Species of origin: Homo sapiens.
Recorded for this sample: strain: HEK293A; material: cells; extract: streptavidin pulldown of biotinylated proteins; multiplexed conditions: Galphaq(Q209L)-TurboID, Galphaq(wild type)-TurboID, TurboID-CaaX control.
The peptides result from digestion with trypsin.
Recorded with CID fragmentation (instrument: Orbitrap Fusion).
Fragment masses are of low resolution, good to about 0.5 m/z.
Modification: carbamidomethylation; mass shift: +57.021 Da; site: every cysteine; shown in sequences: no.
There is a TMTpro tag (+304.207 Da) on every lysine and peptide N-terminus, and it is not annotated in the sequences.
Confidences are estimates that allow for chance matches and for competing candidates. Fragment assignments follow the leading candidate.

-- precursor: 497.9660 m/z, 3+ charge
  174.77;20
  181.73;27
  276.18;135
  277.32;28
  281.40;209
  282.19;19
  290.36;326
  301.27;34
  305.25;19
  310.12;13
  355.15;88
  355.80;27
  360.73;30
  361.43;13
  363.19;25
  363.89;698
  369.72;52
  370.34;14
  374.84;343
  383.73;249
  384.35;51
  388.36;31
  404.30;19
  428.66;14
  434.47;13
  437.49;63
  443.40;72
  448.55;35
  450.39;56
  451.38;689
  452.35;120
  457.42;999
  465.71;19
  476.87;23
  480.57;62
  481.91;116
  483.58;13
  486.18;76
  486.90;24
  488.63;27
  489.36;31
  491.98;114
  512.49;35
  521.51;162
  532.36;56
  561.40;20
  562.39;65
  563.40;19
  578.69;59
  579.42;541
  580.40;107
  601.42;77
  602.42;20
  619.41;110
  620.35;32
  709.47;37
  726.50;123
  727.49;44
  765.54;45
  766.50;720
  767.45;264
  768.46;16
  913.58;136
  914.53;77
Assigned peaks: b5++ 457.42, b4 766.50, y3++ 363.89, y1 451.38, y2 579.42, b4-H2O++ 374.84, y2++ 290.36, b4 isotope 767.45, b4++ 383.73, b6++ 521.51, b5 913.58, y3 726.50, y1 isotope 452.35, precursor-H2O+++ 491.98, b3 619.41, y2 isotope 580.40, b3-H2O 601.42, b5 isotope 914.53, y2-NH3 562.39, y4++ 437.49, b2 532.36, y3 isotope 727.49, y3-NH3 709.47, b3 isotope 620.35, y2-NH3 isotope 563.40, b1 404.30
Plausible peptides: {"VQSFFQK": "almost certain, 99%"}
PTMs: only the fixed ones
Chemical formula: C58[13C]14H112N12[15N]4O17
Theoretical neutral mass: 1490.8742 Da
Precursor error: +1.3 ppm
Matched intensity: 79%
Backbone bonds with an ion: 6 of 6
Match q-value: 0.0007
Source protein: Phosphatidylinositol 4-phosphate 3-kinase C2 domain-containing subunit alpha (PIK3C2A, O00443)
Protein's organism: Homo sapiens
Measured neutral mass: 1490.876 Da
Residues whose order the peaks leave open: none